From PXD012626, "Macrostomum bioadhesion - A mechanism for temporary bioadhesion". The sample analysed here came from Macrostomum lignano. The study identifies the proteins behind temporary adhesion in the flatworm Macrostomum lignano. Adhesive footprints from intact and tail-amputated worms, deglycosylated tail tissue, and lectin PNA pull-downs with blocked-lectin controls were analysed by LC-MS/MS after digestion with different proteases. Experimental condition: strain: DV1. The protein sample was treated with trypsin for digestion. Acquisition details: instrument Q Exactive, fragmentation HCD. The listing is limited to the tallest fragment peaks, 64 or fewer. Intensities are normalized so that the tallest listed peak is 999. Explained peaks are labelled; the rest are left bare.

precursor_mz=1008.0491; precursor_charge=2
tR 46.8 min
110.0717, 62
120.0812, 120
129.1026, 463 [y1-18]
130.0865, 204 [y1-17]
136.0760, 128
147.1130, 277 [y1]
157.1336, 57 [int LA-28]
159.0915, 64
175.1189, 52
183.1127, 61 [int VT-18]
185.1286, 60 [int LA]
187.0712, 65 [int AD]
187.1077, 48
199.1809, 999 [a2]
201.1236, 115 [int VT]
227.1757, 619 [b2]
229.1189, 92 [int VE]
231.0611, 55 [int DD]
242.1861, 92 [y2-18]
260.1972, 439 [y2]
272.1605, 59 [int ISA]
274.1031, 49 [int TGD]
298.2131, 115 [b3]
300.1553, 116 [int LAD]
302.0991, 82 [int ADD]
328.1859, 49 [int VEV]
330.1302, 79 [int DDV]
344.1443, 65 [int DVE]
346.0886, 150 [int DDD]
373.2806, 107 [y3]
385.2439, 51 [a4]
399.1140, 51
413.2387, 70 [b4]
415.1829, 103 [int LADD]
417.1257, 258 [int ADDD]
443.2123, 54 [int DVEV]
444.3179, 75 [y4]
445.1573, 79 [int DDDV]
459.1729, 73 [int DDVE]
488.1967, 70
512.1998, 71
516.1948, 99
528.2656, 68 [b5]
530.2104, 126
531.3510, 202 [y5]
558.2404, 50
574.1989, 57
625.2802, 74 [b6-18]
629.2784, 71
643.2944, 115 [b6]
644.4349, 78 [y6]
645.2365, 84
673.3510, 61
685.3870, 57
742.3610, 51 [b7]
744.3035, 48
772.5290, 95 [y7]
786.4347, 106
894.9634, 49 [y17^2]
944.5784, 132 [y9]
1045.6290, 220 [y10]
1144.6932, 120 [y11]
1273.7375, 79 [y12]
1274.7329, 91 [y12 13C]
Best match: ILADDDVEVTGDKISAILK, probability 0.99
PTMs: none; Formula: C88H151N21O32; Bonds covered: 16 of 18; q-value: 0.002; Observed mass: 2014.084 Da; Stretches of unproven order: G11-D12